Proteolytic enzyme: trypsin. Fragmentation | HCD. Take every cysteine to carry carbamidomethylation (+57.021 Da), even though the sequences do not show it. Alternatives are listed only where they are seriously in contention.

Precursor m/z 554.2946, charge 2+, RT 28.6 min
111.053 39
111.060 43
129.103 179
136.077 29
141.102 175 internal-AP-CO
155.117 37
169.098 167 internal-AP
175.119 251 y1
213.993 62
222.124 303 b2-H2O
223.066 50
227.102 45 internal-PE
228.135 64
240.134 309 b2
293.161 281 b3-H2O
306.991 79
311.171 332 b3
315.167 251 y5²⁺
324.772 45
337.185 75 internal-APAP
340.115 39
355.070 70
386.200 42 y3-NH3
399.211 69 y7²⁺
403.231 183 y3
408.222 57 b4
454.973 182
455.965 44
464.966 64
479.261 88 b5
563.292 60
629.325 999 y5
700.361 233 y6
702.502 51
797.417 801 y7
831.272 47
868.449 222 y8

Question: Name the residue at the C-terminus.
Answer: Residue: arginine (R).

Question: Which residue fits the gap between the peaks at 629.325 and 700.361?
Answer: A residue mass of 71.037, that of alanine (A), matches the observed gap of 71.036.

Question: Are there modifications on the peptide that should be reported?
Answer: Yes; cyclisation to pyroglutamate on the N-terminus.

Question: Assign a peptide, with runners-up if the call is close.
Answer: (pyro)-QKAPAPELDR
Match confidence: 0.99